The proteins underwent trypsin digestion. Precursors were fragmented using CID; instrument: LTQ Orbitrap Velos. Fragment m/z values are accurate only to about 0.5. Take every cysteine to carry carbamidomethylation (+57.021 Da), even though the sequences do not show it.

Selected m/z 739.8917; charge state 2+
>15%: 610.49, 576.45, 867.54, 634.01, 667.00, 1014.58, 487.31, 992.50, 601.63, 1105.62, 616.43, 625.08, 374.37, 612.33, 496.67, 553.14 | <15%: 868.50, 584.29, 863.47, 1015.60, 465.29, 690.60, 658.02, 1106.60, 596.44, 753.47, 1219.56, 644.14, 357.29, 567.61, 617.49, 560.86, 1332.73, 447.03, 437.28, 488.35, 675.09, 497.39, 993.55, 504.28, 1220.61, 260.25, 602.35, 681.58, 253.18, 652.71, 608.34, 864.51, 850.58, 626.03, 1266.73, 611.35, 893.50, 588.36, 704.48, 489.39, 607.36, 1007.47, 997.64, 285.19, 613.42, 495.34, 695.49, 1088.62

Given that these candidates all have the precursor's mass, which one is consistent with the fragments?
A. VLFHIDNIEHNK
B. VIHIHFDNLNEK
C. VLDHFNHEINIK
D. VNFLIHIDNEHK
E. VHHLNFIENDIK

The answer is VLDHFNHEINIK, option C. b and y ions matched to peaks: 7 for A, 9 for B, 22 for C, 4 for D and 15 for E.

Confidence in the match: 99%
Interpreted peaks: 260.25 (y2 +IK) | 374.37 (y3 +N) | 487.31 (y4 +I) | 616.43 (y5 +E) | 753.47 (y6 +H) | 867.54 (y7 +N) | 1014.58 (y8 +F) | 576.45 (y9(2+) +H) | 1266.73 (y10 +D) | 634.01 (y10(2+)) | 690.60 (y11(2+) +L) | 465.29 (b4) | 612.33 (b5 +F) | 863.47 (b7 +NH) | 992.50 (b8 +E) | 1105.62 (b9 +I) | 1219.56 (b10 +N) | 610.49 (b10(2+)) | 1332.73 (b11 +I) | 667.00 (b11(2+)) | 357.29 (y3-NH3) | 850.58 (y7-NH3) | 997.64 (y8-NH3) | 625.08 (y10-H2O(2+)) | 1088.62 (b9-NH3) | 437.28 (a4) | 584.29 (a5) | 488.35 (y4 isotope) | 613.42 (b5 isotope) | 617.49 (y5 isotope) | 864.51 (b7 isotope) | 868.50 (y7 isotope) | 993.55 (b8 isotope) | 1015.60 (y8 isotope) | 1106.60 (b9 isotope) | 1220.61 (b10 isotope)